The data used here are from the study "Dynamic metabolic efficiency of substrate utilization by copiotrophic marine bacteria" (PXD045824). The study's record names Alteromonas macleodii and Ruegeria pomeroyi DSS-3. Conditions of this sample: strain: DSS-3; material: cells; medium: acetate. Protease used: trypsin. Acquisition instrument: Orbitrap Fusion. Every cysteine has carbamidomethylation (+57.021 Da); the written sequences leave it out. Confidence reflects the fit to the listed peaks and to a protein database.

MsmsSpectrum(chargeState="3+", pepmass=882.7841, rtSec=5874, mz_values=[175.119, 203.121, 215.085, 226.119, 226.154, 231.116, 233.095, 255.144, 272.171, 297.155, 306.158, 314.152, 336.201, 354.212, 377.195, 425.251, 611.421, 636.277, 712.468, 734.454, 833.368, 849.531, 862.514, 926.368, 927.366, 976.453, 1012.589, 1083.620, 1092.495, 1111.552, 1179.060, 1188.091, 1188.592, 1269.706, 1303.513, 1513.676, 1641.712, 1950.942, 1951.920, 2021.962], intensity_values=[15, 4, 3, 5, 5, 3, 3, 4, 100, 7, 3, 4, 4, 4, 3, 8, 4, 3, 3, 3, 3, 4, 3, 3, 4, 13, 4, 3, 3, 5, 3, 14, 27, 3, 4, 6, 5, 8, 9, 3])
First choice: KPQAPVIGAPIPEEDMEMLGRDPR
Confidence: 90%
Modified residues: none | Elemental formula: C114H188N32O36S2 | Calculated monoisotopic mass: 2645.3305 Da | Precursor error: -0.0 ppm | Cleavages seen: 7 of 23 | From protein: Phospholipid/glycerol acyltransferase domain-containing protein (SPO0716, Q5LVI5) | Protein's organism: Ruegeria pomeroyi | Neutral mass: 2645.330 Da | Order taken from the database: K1-P2, P5-I7, G8-A9, P10-D22
Matched peaks: 175.119 y1 | 226.119 internal-PQ | 226.154 b2 | 255.144 y2-17 | 272.171 y2 | 297.155 internal-PQA | 336.201 b3-18 | 354.212 b3 | 425.251 b4 | 734.454 b7 | 862.514 b9 | 1111.552 y20^2 | 1188.091 b22^2 | 1188.592 b22^2 M+1